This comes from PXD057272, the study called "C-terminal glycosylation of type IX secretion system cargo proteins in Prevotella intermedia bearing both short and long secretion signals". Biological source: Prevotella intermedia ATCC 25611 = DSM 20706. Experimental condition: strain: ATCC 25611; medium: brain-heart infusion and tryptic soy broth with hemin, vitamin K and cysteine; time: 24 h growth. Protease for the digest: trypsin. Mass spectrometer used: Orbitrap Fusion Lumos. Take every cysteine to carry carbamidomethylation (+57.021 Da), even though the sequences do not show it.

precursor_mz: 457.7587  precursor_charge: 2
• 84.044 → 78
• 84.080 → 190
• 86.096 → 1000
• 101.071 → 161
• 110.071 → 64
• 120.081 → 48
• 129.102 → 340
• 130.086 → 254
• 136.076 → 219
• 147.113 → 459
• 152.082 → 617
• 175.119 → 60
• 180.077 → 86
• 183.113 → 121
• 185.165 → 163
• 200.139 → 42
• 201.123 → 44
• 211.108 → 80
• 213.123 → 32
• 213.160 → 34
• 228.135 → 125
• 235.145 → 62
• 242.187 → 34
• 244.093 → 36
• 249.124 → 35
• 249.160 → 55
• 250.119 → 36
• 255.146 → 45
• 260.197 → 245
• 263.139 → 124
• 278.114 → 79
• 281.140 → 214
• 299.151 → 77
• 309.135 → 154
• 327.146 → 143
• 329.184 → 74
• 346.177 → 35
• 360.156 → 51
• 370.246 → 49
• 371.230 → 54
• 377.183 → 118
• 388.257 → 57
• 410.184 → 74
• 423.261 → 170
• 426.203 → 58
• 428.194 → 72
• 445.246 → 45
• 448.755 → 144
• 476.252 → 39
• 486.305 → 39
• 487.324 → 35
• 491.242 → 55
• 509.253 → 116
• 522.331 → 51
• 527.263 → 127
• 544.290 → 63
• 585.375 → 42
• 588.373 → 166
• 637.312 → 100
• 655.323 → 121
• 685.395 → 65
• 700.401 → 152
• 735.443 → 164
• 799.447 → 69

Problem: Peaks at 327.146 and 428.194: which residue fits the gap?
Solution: Observed 101.048, residue mass 101.048, matched to threonine (T).

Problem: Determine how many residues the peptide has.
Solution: The peptide has 7 residues.

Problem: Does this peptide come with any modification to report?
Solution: Yes, the peptide is modified: acetylation on the N-terminus.

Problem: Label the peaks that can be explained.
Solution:
- immonium Q-NH3, 84.044
- immonium K-NH3, 84.080
- immonium L/I, 86.096
- immonium Q, 101.071
- immonium H, 110.071
- immonium F, 120.081
- y1-H2O, 129.102
- y1-NH3, 130.086
- y1, 147.113
- a1, 152.082
- b1, 180.077
- int TV-H2O, 183.113
- int VQ-CO, 200.139
- int TV, 201.123
- int VQ, 228.135
- y2-H2O, 242.187
- int FT, 249.124
- y2, 260.197
- a2, 299.151
- b2-H2O, 309.135
- b2, 327.146
- int TVQ, 329.184
- y3-H2O, 370.246
- y3-NH3, 371.230
- y3, 388.257
- b3-H2O, 410.184
- b3, 428.194
- precursor-H2O²⁺, 448.755
- int FTVQ, 476.252
- y4, 487.324
- b4-H2O, 509.253
- b4, 527.263
- y5, 588.373
- b5-H2O, 637.312
- b5, 655.323
- y6, 735.443

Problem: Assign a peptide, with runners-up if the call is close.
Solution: (+42.01)-HFTVQLK (highly likely, 90%)

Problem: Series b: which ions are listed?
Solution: b1, b2, b3, b4 and b5.

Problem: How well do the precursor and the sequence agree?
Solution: A theoretical m/z of 457.7584 puts the error at +0.8 ppm.

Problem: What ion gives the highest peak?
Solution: That peak, m/z 86.096, is immonium L/I: the immonium ion of leucine or isoleucine.

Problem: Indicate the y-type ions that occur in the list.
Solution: y1, y2, y3, y4, y5 and y6.